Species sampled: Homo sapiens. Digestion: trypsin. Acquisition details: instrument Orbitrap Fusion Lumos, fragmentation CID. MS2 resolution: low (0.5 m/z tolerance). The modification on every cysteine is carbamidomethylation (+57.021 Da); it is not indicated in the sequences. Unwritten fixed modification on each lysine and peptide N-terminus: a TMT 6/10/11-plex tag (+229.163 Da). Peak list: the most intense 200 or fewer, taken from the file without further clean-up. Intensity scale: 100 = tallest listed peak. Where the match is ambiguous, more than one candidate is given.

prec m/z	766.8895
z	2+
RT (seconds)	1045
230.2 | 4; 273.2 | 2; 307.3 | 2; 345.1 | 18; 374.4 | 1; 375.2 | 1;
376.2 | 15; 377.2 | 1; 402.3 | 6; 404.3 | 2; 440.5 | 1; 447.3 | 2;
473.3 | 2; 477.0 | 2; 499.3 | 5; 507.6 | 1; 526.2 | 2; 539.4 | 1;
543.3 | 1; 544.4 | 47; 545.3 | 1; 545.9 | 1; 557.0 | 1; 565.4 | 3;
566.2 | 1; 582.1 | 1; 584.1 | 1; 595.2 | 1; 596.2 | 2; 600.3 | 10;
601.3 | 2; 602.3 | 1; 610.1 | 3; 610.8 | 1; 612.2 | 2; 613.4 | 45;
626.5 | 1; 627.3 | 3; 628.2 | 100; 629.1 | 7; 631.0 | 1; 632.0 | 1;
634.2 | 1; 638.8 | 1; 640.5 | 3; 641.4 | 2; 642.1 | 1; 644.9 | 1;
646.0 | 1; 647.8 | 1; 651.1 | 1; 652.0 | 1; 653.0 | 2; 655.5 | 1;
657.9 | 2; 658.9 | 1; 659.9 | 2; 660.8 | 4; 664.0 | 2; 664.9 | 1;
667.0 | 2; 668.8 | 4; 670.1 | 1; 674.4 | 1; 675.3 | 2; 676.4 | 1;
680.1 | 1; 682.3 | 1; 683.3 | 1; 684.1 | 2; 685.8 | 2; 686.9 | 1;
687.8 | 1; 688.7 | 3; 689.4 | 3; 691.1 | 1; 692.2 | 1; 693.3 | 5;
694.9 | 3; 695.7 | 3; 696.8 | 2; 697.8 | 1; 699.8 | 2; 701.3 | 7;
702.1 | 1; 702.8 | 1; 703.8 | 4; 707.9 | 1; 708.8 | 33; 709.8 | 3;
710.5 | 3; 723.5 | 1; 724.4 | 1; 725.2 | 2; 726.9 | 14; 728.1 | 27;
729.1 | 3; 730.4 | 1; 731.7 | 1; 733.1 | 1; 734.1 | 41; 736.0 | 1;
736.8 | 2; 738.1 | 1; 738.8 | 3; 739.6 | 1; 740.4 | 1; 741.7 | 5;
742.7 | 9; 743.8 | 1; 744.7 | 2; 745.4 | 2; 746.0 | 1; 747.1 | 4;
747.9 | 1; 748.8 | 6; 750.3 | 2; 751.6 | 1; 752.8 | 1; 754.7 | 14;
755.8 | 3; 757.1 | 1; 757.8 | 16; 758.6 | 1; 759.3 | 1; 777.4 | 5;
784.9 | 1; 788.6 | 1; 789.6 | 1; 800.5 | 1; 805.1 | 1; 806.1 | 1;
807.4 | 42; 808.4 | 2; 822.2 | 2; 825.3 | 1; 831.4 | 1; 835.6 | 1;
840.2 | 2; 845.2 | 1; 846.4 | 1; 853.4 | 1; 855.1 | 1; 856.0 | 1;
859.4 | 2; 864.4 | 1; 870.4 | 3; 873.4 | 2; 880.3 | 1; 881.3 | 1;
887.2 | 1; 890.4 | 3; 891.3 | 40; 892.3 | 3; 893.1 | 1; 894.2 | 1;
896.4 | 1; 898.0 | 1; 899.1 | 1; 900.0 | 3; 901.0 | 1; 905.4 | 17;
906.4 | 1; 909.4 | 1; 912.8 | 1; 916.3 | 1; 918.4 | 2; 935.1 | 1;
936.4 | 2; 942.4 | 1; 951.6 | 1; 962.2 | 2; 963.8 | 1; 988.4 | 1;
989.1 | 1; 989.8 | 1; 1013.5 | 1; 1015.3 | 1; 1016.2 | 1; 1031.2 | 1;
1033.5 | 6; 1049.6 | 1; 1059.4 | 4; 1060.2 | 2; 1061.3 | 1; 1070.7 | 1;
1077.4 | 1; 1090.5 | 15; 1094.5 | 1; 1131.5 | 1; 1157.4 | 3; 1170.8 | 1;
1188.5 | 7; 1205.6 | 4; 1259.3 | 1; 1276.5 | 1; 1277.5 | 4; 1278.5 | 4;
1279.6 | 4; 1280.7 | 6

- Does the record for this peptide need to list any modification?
  Yes. Modification(s): phosphorylation on S7.

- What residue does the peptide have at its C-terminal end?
  The residue is lysine (K).

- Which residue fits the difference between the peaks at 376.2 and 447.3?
  The distance between the peaks is 71.1, which fits the residue mass of alanine (A), 71.0.

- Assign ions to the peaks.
  376.2  y1 +K
447.3  y2 +A
544.4  y3 +P
905.4  y6 +PPS[+79.9663]
1188.5  y9 +GPE
345.1  b1 +D
402.3  b2 +G
499.3  b3 +P
628.2  b4 +E
1157.4  b9
613.4  y4-H3PO4
693.3  y4-H2O
710.5  y5-H3PO4
807.4  y6-H3PO4
936.4  y7-H3PO4
1033.5  y8-H3PO4
1090.5  y9-H3PO4
891.3  b7-H3PO4
1059.4  b9-H3PO4
600.3  a4
757.8  prec-H2O++
377.2  y1 isotope
545.3  y3 isotope
629.1  b4 isotope
808.4  y6-H3PO4 isotope
892.3  b7-H3PO4 isotope
906.4  y6 isotope
1060.2  b9-H3PO4 isotope

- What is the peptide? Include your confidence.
  1. DGPEPPS[+79.9663]PAK: near certain

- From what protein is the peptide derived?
  Zinc finger protein 335 (ZNF335, Q9H4Z2), residues 970 to 979.